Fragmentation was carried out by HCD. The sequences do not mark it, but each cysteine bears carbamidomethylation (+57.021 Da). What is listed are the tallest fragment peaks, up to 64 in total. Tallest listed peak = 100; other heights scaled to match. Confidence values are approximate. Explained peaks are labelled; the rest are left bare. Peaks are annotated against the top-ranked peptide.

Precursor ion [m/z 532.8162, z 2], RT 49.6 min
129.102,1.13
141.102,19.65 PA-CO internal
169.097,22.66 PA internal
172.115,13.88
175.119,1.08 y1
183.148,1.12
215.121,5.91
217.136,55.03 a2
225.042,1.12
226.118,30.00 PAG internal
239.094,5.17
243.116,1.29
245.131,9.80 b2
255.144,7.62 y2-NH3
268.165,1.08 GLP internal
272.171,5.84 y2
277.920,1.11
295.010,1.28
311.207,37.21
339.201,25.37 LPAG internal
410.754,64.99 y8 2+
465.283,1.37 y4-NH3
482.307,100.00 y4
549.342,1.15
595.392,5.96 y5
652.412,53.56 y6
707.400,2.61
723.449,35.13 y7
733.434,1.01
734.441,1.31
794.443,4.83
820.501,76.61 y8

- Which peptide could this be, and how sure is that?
  MLPAGLPLPR (99%)